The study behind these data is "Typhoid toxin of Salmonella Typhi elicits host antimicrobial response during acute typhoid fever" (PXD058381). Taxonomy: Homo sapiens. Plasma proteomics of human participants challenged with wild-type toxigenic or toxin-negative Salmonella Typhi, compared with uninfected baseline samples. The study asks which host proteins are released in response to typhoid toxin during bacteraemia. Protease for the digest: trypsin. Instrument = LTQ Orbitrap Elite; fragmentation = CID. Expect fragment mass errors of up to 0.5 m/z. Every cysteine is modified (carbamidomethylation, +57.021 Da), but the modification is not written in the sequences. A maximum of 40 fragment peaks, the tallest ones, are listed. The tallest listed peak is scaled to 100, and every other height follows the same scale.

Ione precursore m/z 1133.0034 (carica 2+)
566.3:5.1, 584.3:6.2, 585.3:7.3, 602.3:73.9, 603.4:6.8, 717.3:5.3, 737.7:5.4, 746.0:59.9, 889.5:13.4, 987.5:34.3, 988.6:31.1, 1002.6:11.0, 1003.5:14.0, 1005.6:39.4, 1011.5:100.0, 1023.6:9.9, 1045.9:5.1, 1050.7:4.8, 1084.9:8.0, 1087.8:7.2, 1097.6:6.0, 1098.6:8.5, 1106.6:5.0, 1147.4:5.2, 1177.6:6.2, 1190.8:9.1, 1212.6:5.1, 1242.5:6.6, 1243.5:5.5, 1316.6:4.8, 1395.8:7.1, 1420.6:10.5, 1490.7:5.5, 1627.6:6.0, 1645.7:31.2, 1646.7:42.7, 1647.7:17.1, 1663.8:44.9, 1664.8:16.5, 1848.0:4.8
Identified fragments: 602.3 is y5 | 717.3 is y6 | 1190.8 is y10 | 1490.7 is y14 | 746.0 is y14++ | 1011.5 is y19++ | 1663.8 is b16 | 584.3 is y5-H2O | 1002.6 is y19-H2O++ | 1664.8 is b16 iso1
Hits:
1) QDACQGDSGGVFAVRDPNTDR (strong)
Mods: only the fixed ones
Elemental formula: C90H141N31O36S
Intensity explained: 48%
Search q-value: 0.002
Protein match: Complement C1r subcomponent (C1R, P00736)
Protein positions: 647-667
Taxon: Homo sapiens